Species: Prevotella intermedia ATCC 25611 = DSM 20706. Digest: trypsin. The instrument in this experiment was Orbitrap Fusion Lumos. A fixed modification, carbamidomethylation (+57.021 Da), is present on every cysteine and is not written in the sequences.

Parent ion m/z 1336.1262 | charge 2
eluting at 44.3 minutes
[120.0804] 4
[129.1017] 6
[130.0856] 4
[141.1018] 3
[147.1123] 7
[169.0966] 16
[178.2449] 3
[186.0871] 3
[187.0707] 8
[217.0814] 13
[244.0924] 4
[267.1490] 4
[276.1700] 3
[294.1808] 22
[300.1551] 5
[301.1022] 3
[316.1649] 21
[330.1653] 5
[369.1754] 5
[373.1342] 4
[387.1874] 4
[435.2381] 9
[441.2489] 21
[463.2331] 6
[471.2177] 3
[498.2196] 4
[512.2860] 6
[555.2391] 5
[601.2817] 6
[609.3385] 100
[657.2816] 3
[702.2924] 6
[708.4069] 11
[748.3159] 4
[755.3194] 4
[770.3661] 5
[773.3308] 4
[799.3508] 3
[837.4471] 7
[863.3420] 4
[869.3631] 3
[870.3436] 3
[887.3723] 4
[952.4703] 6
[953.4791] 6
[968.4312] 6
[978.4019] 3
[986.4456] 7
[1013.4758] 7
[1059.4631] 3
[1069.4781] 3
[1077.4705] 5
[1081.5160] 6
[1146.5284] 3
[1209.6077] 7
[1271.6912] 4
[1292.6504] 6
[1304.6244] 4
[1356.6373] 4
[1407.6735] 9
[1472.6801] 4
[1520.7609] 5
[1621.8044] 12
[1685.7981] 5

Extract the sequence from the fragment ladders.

The precursor, m/z 1336.1262 with charge state 2+, has neutral mass 2670.238 Da.

y ladder from the C-terminus, baseline water + proton = 19.018:
y1 147.1123: +128.0945 = K
y2 294.1808: +147.0685 = F
y3 441.2489: +147.0681 = F
y4 512.2860: +71.0371 = A
y5 609.3385: +97.0525 = P
y6 708.4069: +99.0684 = V
y7 837.4471: +129.0402 = E
y8 952.4703: +115.0232 = D
y9 1081.5160: +129.0457 = E
y10 1209.6077: +128.0917 = K
y11 1356.6373: +147.0296 = M(+15.99)
y(n) 1685.7981: +329.1608 = residues not identified by this step
Step from the last y ion to MH+: 985.45 = residues not identified by this step

For the b series, read from the N-terminus and start from a proton (1.007):
b2 217.0814: +216.0741 = a mass that would fit D + T, or E + S
b3 330.1653: +113.0839 = L/I
b4 387.1874: +57.0221 = G
b(n) 702.2924: +315.1050 = a mass that would fit E + W
b(n) 773.3308: +71.0384 = A
b(n) 887.3723: +114.0415 = N
b(n) 986.4456: +99.0733 = V

What the steps support is (216.0741 Da)LG(315.1050 Da)ANV(329.1608 Da)M(ox)KEDEVPAFFK; they leave the rest open. L is written for L/I.

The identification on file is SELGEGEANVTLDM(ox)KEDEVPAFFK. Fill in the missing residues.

SE weighs 216.075, for the gap of 216.0741.
EGE weighs 315.107, for the gap of 315.1050.
TLD weighs 329.159, for the gap of 329.1608.
The peptide's calculated mass is 2670.237 Da.

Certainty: near certain
Labelled peaks:
- y1, 147.1123
- y2, 294.1808
- y3, 441.2489
- y4, 512.2860
- y5, 609.3385
- y6, 708.4069
- y7, 837.4471
- y8, 952.4703
- y9, 1081.5160
- y10, 1209.6077
- y11, 1356.6373
- y14, 1685.7981
- b2, 217.0814
- b3, 330.1653
- b4, 387.1874
- b7, 702.2924
- b8, 773.3308
- b9, 887.3723
- b10, 986.4456
- y1-H2O, 129.1017
- y1-NH3, 130.0856
- y2-H2O, 276.1700
- y11-CH4SO, 1292.6504
- y12-CH4SO, 1407.6735
- y13-CH4SO, 1520.7609
- y14-CH4SO, 1621.8044
- b4-H2O, 369.1754
- b5-H2O, 498.2196
- b6-H2O, 555.2391
- b8-H2O, 755.3194
- b9-H2O, 869.3631
- b9-NH3, 870.3436
- b10-H2O, 968.4312
- b11-H2O, 1069.4781
- int(PA-CO), 141.1018
- int(PA), 169.0966
- int(AN), 186.0871
- int(GE), 187.0707
- int(GEG), 244.0924
- int(ELG), 300.1551
- int(PAF), 316.1649
- int(GEGE), 373.1342
- int(PAFF), 463.2331
- immonium F, 120.0804
- y8 iso1, 953.4791